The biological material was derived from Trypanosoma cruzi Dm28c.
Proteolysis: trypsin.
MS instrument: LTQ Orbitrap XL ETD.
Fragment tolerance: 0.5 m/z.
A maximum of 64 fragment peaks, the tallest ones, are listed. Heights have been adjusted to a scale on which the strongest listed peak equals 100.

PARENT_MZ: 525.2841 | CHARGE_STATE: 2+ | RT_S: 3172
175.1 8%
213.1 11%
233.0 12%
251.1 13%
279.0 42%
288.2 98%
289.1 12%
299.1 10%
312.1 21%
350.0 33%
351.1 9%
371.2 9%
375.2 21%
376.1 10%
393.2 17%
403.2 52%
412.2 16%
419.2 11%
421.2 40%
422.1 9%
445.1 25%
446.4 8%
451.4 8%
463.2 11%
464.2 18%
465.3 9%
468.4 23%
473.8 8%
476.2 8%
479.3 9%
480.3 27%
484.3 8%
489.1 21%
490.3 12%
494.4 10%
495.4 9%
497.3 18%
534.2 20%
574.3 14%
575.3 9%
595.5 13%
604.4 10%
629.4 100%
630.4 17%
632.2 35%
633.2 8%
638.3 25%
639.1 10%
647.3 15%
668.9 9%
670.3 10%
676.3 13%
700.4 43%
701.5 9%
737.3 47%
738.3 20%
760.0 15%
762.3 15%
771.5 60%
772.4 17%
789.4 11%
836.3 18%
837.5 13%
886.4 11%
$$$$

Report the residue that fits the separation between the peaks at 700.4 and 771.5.
It works out to 71.1, which fits alanine (A) (residue mass 71.0).

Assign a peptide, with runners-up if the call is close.
YDAAILDIR, confident, 99%

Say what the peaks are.
175.1 → y_1
288.2 → y_2
403.2 → y_3
629.4 → y_5
700.4 → y_6
771.5 → y_7
886.4 → y_8
279.0 → b_2
350.0 → b_3
421.2 → b_4
534.2 → b_5
647.3 → b_6
762.3 → b_7
251.1 → a_2
351.1 → b_3 iso1
422.1 → b_4 iso1
630.4 → y_5 iso1
701.5 → y_6 iso1
772.4 → y_7 iso1